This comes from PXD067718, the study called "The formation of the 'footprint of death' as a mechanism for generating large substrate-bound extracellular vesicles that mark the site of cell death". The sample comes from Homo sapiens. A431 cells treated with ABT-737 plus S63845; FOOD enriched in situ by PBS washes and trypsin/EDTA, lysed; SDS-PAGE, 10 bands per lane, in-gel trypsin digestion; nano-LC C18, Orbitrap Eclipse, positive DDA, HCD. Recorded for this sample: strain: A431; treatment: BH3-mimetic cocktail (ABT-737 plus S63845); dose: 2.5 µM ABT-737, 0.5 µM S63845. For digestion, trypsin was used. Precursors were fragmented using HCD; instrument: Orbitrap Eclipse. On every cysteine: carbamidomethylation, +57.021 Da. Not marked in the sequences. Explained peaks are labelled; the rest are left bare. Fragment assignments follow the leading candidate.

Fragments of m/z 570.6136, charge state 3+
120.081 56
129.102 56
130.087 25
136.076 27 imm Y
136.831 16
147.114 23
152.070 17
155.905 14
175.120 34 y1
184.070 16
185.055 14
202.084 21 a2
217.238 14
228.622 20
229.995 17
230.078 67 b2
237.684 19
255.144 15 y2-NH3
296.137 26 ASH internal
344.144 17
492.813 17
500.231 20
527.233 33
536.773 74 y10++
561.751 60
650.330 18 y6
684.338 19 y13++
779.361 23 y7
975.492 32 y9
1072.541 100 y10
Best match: NDIASHPPVEGSYAPR 0.90
Error: +1.2 ppm
Cleavages seen: 7 of 15
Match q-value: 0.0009
Measured neutral mass: 1708.819 Da
Order taken from the database: N1-D2, A4-H6, P8-V9, G11-P15